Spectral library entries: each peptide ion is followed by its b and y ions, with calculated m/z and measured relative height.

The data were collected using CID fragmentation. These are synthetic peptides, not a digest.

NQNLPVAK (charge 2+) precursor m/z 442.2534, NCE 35
147.1128: 6 "y1"
218.1499: 10 "y2"
243.1088: 42 "b2"
317.2183: 3 "y3"
357.1517: 12 "b3"
385.2320: 13 "y7 2+"
414.2711: 62 "y4"
470.2358: 22 "b4"
527.3552: 25 "y5"
641.3981: 100 "y6"
666.3569: 3 "b6"
737.3940: 6 "b7"

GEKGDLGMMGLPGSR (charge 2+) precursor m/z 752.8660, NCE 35
262.1510: 4 "y2"
315.1663: 6 "b3"
319.1725: 4 "y3"
329.1638: 4 "b7 2+"
359.1892: 4 "y7 2+"
372.1878: 17 "b4"
394.6840: 4 "b8 2+"
416.2252: 94 "y4"
424.7095: 2 "y8 2+"
453.2202: 6 "y9 2+"
460.2042: 10 "b9 2+"
487.2147: 25 "b5"
488.7150: 6 "b10 2+"
509.7623: 4 "y10 2+"
529.3093: 19 "y5"
545.2570: 6 "b11 2+"
567.2758: 10 "y11 2+"
586.3307: 54 "y6"
593.7834: 4 "b12 2+"
595.7864: 8 "y12 2+"
600.2988: 40 "b6"
622.2941: 10 "b13 2+"
657.3203: 12 "b7"
659.8339: 81 "y13 2+"
665.8101: 12 "b14 2+"
717.3712: 77 "y7"
724.3552: 100 "y14 2+"
788.3607: 17 "b8"
848.4117: 23 "y8"
905.4332: 75 "y9"
919.4012: 21 "b9"
976.4227: 10 "b10"
1018.5172: 44 "y10"
1089.5067: 69 "b11"
1133.5442: 12 "y11"
1190.5657: 48 "y12"
1243.5809: 4 "b13"
1330.6130: 12 "b14"